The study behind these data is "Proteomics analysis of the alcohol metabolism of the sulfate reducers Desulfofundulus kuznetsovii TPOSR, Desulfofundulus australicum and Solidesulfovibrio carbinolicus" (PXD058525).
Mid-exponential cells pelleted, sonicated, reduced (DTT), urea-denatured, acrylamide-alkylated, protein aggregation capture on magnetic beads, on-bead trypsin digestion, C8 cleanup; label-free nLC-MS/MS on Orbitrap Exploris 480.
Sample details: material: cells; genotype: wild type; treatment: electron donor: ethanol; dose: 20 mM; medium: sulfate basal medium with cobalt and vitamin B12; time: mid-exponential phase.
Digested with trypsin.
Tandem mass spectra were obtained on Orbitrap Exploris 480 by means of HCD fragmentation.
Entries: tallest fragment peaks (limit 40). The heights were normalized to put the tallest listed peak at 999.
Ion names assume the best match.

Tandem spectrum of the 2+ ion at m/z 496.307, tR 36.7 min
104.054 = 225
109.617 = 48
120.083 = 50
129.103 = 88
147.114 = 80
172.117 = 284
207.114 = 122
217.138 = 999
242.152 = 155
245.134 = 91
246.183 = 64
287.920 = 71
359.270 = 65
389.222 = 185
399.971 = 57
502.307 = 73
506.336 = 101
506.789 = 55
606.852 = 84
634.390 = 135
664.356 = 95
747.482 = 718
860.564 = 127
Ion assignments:
* 147.114 = y1
* 246.183 = y2
* 359.270 = y3
* 506.336 = y4
* 634.390 = y5
* 747.482 = y6
* 860.564 = y7
* 245.134 = b2
* 129.103 = y1-H2O
* 217.138 = a2
* 242.152 = internal-LQ
* 389.222 = internal-LQF
* 502.307 = internal-ILQF
* 104.054 = imm(M)
* 120.083 = imm(F)
Peptide call: MILQFLVK
ID confidence: 99%
Modified residues: none | Chemical formula: C48H82N10O10S | Share of listed intensity explained: 79% | Source protein: CBS domain-containing protein (C3Y92_04365, A0A4P6HIX7) | Residues: 144-151